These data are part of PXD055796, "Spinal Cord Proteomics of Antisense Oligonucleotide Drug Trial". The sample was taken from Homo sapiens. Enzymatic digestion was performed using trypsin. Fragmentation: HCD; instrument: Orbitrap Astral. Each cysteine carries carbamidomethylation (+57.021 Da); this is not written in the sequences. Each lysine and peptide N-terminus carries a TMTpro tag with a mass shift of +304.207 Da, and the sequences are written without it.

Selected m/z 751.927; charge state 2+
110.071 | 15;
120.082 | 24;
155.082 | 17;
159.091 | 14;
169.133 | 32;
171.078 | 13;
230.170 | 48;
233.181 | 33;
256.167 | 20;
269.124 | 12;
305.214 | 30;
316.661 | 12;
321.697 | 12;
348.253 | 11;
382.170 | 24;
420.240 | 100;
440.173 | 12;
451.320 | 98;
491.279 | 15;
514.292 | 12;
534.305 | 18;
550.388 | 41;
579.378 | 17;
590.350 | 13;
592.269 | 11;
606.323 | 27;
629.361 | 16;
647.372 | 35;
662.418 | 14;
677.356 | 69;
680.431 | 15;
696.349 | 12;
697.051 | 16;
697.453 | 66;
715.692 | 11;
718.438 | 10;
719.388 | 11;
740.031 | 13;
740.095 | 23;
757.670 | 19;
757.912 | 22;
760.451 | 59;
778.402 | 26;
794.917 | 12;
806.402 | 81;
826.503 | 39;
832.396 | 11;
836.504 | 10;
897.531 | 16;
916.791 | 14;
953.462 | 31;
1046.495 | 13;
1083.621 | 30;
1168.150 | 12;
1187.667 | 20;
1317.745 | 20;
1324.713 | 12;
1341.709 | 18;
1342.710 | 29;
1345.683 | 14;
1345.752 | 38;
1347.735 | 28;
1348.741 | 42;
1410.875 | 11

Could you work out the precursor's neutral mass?
Result 1501.839 Da; calc: (m/z − 1.00728) × 2.

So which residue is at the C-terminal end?
K = lysine.

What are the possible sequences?
  DWAEFVK	99%

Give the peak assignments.
451.320: y1, 550.388: y2, 697.453: y3, 826.503: y4, 897.531: y5, 1083.621: y6, 420.240: b1, 606.323: b2, 677.356: b3, 806.402: b4, 953.462: b5, 680.431: y3-NH3, 778.402: a4, 120.082: Imm-F, 159.091: Imm-W, 305.214: cleaved tag

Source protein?
Dynein axonemal light chain 1 (DNAL1, Q4LDG9), residues 129 to 135.

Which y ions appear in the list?
y1, y2, y3, y4, y5 and y6.

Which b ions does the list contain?
b1, b2, b3, b4 and b5.